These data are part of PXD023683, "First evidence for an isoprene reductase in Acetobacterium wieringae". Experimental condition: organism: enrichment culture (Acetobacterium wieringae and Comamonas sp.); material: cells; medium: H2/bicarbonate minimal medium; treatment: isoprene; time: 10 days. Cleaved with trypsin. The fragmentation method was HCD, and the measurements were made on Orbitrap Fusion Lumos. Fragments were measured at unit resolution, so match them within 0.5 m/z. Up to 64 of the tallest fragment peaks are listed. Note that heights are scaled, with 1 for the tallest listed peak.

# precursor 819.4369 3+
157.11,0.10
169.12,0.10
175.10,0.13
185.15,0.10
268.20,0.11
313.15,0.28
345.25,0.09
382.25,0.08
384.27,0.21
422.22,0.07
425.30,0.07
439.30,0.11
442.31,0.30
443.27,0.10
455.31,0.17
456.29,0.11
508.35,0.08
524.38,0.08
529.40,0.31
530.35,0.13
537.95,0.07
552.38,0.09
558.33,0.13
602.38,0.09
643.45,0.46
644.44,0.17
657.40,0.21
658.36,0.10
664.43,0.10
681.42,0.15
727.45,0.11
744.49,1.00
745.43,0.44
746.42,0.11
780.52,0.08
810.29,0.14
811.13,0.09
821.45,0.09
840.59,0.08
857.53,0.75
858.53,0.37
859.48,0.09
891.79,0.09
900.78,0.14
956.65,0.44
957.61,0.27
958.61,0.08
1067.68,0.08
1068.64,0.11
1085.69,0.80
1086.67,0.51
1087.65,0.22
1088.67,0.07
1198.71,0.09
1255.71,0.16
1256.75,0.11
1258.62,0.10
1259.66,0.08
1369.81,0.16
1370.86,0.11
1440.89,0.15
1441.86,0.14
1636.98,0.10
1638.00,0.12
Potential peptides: {"ALQAACVYPVANGIEVLTNSPAVR": "99%"}
Formula: C108H178N30O33S; Share of listed intensity explained: 79%; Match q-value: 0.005; Observed mass: 2455.289 Da
Marked peaks: y7+ at 744.49, y10+ at 1085.69, y8+ at 857.53, y10+ iso1 at 1086.67, y6+ at 643.45, y9+ at 956.65, y7+ iso1 at 745.43, y8+ iso1 at 858.53, y5+ at 529.40, y4+ at 442.31, b3+ at 313.15, y9+ iso1 at 957.61, b7+ at 657.40, b4+ at 384.27, y6+ iso1 at 644.44, b5+ at 455.31, y12+ at 1255.71, y13+ at 1369.81, y14+ at 1440.89, y14+ iso1 at 1441.86, y17++ at 900.78, y1+ at 175.10, b6+ at 558.33, y16+ iso1 at 1638.00, y7-NH3+ at 727.45, y10-NH3+ at 1068.64, y12+ iso1 at 1256.75, y13+ iso1 at 1370.86, y16+ at 1636.98, b7+ iso1 at 658.36, b2+ at 185.15, b13+ at 1258.62, y4+ iso1 at 443.27, y17-H2O++ at 891.79, y11+ at 1198.71, y3+ at 345.25, b13+ iso1 at 1259.66, y10-H2O+ at 1067.68, y8-NH3+ at 840.59, y4-NH3+ at 425.30